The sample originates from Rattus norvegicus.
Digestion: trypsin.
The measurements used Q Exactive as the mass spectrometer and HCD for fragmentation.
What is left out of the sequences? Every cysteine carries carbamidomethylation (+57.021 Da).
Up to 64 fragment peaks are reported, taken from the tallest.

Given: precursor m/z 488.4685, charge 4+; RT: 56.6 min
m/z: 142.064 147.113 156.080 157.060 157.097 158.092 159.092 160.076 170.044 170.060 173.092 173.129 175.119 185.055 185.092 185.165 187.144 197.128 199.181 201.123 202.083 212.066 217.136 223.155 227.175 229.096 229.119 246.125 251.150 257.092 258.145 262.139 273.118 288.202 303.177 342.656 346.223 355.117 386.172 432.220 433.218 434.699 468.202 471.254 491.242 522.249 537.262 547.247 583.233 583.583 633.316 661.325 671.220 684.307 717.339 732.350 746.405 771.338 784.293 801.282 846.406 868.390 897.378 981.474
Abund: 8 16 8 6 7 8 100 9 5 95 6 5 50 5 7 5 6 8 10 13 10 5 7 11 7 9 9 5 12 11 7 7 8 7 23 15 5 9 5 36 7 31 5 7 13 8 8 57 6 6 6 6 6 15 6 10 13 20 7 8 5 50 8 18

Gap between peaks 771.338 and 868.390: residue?
The gap comes to 97.052. The residue that fits is proline (P), residue mass 97.053.

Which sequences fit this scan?
1) WSNDGCHILPSHDEGAR | confident

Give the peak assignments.
y1 = 175.119; y3 = 303.177; y4 = 432.220; y5 = 547.247; y6 = 684.307; y6++ = 342.656; y7 = 771.338; y7++ = 386.172; y8 = 868.390; y8++ = 434.699; y9 = 981.474; y9++ = 491.242; y1-NH3 = 158.092; a2 = 246.125; int. PS-CO = 157.097; int. PS = 185.092; int. IL-CO = 199.181; int. SN = 202.083; int. HI-CO = 223.155; int. IL = 227.175; int. HI = 251.150; int. GCH = 355.117; int. GCHI = 468.202; immonium W = 159.092